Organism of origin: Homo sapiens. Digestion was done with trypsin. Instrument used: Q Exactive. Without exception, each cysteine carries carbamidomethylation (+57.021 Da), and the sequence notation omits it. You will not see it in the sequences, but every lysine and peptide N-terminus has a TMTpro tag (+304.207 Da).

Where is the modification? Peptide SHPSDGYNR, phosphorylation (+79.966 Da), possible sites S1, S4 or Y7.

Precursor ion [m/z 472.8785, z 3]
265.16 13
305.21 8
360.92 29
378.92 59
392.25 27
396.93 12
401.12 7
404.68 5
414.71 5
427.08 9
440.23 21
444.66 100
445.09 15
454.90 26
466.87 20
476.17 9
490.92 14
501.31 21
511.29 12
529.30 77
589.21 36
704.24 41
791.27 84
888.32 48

SHPSDGY[Phospho]NR, with Y7 as the site. When tested against b_5++ at 414.71, y_4+ at 589.21 and y_5+ at 704.24, the placement at Y7 holds and the placement at S4 does not. The evidence from y_7++ at 444.66, b_2+ at 529.30 and y_6+ at 791.27 fits Y7 and not S1.

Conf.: 0.99
Peak identities: 589.21 (y_4+), 704.24 (y_5+), 791.27 (y_6+), 888.32 (y_7+), 444.66 (y_7++), 392.25 (b_1+), 529.30 (b_2+), 265.16 (b_2++), 414.71 (b_5++), 511.29 (b_2-H2O+), 501.31 (a_2+), 466.87 (precursor-H2O+++)